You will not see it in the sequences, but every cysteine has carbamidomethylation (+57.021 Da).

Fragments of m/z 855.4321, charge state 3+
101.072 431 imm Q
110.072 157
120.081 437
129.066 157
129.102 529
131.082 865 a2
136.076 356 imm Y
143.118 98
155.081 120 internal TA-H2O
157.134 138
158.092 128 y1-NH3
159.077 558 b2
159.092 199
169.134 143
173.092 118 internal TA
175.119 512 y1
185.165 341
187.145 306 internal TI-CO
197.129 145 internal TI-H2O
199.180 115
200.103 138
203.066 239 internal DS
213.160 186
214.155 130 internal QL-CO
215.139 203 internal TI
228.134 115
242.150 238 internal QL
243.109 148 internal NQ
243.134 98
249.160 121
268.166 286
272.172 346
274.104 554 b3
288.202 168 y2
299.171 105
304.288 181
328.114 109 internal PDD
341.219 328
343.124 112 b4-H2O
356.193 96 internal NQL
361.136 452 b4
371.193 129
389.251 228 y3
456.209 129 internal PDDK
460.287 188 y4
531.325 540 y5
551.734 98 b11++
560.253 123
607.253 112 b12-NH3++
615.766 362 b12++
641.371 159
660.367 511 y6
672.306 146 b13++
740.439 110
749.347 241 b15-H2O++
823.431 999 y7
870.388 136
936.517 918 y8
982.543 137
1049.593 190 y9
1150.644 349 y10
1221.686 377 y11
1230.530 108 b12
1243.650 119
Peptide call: SADSPDDKTANQLATILYEAATLR
Assignment confidence: very strong, 99%
Formula: C109H178N30O41 | Calculated monoisotopic mass: 2563.2766 Da | Matched intensity: 69% | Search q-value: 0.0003
Likely also present: VLQLEEAVGAAIKNFNGAVGVNVPR, 3+, precursor 855.81. Ions: b2 213.160, y2 272.172, b3 341.219, y6 641.371, y7 740.439, y10 982.543, y12 1243.650

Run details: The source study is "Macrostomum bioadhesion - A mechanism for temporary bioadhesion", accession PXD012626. organism=Macrostomum lignano. Protein cleavage by trypsin. Instrument: Q Exactive; fragmentation: HCD.